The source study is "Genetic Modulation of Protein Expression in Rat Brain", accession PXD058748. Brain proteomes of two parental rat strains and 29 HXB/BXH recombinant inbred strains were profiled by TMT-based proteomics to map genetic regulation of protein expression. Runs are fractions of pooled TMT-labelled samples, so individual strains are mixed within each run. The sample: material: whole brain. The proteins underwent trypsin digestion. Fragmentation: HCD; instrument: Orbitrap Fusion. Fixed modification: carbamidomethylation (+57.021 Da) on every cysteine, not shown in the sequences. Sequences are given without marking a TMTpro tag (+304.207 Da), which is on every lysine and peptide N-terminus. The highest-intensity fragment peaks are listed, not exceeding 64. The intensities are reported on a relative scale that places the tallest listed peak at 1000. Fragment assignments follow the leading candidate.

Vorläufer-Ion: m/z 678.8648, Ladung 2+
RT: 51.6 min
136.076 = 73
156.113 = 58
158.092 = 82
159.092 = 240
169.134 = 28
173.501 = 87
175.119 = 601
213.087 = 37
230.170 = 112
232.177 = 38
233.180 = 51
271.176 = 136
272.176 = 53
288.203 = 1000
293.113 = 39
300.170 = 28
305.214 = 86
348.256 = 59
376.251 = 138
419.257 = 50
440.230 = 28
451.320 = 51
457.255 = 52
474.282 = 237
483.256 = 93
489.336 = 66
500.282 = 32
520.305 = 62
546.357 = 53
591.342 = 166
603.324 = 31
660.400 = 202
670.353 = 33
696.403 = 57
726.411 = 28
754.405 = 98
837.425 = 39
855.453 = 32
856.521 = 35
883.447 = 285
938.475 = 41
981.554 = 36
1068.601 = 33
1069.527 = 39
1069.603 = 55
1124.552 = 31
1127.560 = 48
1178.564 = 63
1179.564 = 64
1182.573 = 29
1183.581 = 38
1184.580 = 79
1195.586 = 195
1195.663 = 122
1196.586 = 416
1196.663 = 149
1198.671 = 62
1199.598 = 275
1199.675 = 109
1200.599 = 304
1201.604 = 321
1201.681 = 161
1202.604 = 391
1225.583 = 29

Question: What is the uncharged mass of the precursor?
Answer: 1355.715 Da [(m/z − 1.00728) × 2].

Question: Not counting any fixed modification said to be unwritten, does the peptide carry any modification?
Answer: No, nothing to report.

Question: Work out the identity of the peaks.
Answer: 175.12 y1, 288.20 y2, 474.28 y3, 603.32 y4, 837.43 y6, 938.48 y7, 419.26 b1, 520.31 b2, 591.34 b3, 754.41 b4, 883.45 b5, 1069.53 b6, 158.09 y1-17, 271.18 y2-17, 457.26 y3-17, 726.41 a4, 855.45 a5, 670.35 prec-17^2, 272.18 int(WI-28), 293.11 int(YE), 300.17 int(WI), 136.08 immonium Y, 159.09 immonium W, 305.21 tag ion

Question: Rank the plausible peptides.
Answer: NTAYEWIR, probability 0.99